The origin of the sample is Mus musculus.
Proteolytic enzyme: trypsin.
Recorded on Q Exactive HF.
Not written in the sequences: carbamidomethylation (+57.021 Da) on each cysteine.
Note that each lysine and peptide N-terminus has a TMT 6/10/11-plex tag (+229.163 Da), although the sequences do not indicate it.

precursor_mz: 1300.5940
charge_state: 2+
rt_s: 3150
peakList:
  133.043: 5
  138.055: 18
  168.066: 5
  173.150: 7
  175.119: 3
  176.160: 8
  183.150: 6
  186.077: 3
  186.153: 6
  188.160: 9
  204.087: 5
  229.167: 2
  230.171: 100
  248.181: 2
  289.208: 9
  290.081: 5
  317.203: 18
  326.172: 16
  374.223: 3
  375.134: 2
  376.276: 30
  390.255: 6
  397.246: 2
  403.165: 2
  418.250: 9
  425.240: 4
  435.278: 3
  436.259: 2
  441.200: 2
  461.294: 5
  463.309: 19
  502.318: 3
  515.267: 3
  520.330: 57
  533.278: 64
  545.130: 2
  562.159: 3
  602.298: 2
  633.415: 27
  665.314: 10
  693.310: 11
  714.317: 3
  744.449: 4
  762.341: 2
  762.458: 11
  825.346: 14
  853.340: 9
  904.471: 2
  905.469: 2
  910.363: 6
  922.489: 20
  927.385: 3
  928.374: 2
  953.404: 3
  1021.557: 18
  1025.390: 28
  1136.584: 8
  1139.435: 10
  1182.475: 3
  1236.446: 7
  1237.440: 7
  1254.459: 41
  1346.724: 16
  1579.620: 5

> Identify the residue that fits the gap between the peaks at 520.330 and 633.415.
They sit 113.085 apart, and that matches leucine or isoleucine (L/I) (residue mass 113.084).

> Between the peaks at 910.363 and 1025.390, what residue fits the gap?
Here the gap is 115.027, a match for aspartate (D) with its residue mass of 115.027.

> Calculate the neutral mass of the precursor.
2599.173 Da, where the mass equals 2 times (m/z − 1.00728).

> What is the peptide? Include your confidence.
STDCCGDNDPIDVCEIGSK 0.99

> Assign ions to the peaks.
m/z 133.043: imm. C(cam)
m/z 230.171: tag ion
m/z 289.208: a1
m/z 290.081: CE internal
m/z 317.203: b1
m/z 326.172: DPI internal
m/z 375.134: DVC internal
m/z 376.276: y1
m/z 390.255: a2
m/z 403.165: CEI internal
m/z 418.250: b2
m/z 425.240: PIDV internal
m/z 441.200: DPID internal
m/z 463.309: y2
m/z 502.318: y3-H2O
m/z 515.267: b3-H2O
m/z 520.330: y3
m/z 533.278: b3
m/z 633.415: y4
m/z 665.314: a4
m/z 693.310: b4
m/z 714.317: PIDVCE internal
m/z 744.449: y5-H2O
m/z 762.458: y5
m/z 825.346: a5
m/z 853.340: b5
m/z 904.471: y6-H2O
m/z 905.469: y6-NH3
m/z 910.363: b6
m/z 922.489: y6
m/z 1021.557: y7
m/z 1025.390: b7
m/z 1136.584: y8
m/z 1139.435: b8
m/z 1236.446: b9-H2O
m/z 1237.440: b9-NH3
m/z 1254.459: b9
m/z 1346.724: y10
m/z 1579.620: b12

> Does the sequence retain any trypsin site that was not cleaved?
Count: 0.

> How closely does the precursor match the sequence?
The mass error is +4.9 ppm, as the calculated m/z is 1300.5876.